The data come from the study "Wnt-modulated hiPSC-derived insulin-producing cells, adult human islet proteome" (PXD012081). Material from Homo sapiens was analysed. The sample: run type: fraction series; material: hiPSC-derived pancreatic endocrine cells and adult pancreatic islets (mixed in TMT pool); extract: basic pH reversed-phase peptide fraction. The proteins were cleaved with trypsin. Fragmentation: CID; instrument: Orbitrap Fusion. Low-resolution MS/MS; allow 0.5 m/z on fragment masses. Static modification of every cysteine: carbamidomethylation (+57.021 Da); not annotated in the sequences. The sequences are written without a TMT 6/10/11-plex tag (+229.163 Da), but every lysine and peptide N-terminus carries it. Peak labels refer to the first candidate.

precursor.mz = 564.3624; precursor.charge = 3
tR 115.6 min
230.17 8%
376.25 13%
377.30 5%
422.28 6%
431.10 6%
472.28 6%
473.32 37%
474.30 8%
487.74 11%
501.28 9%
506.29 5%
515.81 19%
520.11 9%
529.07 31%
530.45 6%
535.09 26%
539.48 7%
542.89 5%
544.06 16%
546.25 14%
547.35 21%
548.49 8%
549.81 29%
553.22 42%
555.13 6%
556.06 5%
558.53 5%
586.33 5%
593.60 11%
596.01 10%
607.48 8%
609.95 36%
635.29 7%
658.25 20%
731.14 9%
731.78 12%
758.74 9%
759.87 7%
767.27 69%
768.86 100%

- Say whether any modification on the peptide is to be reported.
  No, nothing to report.

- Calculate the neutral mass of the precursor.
  In daltons, 1690.065, from (m/z − 1.00728) × 3.

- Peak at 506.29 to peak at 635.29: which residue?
  The gap comes to 129.00. The residue that fits is glutamate (E), residue mass 129.04.

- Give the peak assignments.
  * 376.25 = y(1)
* 472.28 = y(4)^2+
* 473.32 = y(2)
* 474.30 = y(2) isotope
* 506.29 = b(2)
* 529.07 = y(5)^2+
* 553.22 = b(5)^2+
* 558.53 = prec-H2O^3+
* 586.33 = y(3)
* 593.60 = y(6)^2+
* 609.95 = b(6)^2+
* 635.29 = b(3)
* 658.25 = y(7)^2+ or b(7)^2+

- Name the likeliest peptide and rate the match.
  FEELKIPK, confident